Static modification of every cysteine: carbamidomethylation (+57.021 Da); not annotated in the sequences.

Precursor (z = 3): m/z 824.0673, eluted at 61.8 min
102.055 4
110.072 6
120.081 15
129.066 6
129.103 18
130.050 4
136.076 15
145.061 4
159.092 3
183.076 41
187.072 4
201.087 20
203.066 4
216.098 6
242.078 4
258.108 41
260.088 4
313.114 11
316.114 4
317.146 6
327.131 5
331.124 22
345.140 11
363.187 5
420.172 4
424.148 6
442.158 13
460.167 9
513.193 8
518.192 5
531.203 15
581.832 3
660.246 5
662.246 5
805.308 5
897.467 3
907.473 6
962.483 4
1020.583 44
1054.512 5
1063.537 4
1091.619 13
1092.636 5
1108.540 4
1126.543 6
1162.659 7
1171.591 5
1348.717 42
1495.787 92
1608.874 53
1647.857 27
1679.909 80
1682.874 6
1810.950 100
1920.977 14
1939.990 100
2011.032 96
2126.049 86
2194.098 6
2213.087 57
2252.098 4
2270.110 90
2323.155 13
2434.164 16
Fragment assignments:
363.187 y3
1020.583 y8
1091.619 y9
1162.659 y10
581.832 y10++
1348.717 y12
1495.787 y13
1608.874 y14
1679.909 y15
1810.950 y16
1939.990 y17
2011.032 y18
2126.049 y19
1063.537 y19++
2213.087 y20
2270.110 y21
130.050 b1
201.087 b2
258.108 b3
345.140 b4
460.167 b5
531.203 b6
660.246 b7
1054.512 b20++
129.103 y1-H2O
897.467 y16-NH3++
2252.098 y21-H2O
2323.155 y22-H2O
183.076 b2-H2O
327.131 b4-H2O
442.158 b5-H2O
513.193 b6-H2O
102.055 a1
317.146 a4
129.066 int(AG)
145.061 int(GS)
187.072 int(DA)
203.066 int(SD)
216.098 int(AGS)
242.078 int(GSD-H2O)
260.088 int(GSD)
316.114 int(DAE)
331.124 int(AGSD)
120.081 F immonium
136.076 Y immonium
Best match: (ac)-SAGSDAEMAIFGEAAPYLRKSEK
Conf.: high
Mods: acetylation on the N-terminus | Error: -1.8 ppm | Explained intensity: 89% | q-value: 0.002 | Protein match: Myosin-8 (Myh8, P13542) | Location: 2-24 | Taxon: Mus musculus | Order not fixed by the main ion series: G12-E13, P16-K20, S21-K23

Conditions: Sampled organism(s): Mus musculus. Keep in mind that nobody digested this sample with a protease before measuring it. The mass spectrometer was Q Exactive.